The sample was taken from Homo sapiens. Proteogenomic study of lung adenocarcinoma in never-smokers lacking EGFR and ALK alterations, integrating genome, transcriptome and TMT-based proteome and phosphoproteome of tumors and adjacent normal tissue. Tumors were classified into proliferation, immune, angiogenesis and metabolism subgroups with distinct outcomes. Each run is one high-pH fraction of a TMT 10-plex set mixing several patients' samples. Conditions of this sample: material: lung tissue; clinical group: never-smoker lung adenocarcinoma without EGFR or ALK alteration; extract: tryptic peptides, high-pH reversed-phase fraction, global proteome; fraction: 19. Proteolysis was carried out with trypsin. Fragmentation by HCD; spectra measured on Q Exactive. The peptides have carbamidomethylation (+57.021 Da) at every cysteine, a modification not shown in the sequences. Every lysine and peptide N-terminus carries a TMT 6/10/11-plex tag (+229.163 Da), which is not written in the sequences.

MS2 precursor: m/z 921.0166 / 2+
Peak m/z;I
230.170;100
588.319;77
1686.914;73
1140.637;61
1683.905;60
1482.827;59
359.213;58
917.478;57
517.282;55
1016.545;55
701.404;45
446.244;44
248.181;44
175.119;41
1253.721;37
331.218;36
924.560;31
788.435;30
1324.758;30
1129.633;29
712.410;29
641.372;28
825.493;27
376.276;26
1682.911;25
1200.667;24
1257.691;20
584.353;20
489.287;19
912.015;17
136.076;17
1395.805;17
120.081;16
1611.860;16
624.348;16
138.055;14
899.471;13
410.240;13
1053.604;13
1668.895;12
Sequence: ESAALSEVLAGPLAQR (confident, 99%)
Formula: C77[13C]4H138N21[15N]O26
Monoisotopic mass: 1840.0257 Da
Error: -3.8 ppm
Cleavages seen: 12 of 15
Protein match: Rho GTPase-activating protein 4 (ARHGAP4, P98171)
Organism: Homo sapiens
Observed mass: 1840.019 Da
Order not fixed by the main ion series: P12-Q15
Fragment ions:
230.170: cleaved tag
588.319: b4+
1140.637: y11+
1482.827: y15+
359.213: b1+
917.478: b7+
517.282: b3+
1016.545: b8+
701.404: b5+
446.244: b2+
175.119: y1+
1253.721: y12+
331.218: a1+
924.560: y9+
788.435: b6+
1324.758: y13+
1129.633: b9+
712.410: y7+
641.372: y6+
825.493: y8+
1200.667: b10+
1257.691: b11+
584.353: y5+
489.287: a3+
912.015: precursor-H2O++
1395.805: y14+
624.348: y6-NH3+
899.471: b7-H2O+
410.240: int(PLAQ)
1053.604: y10+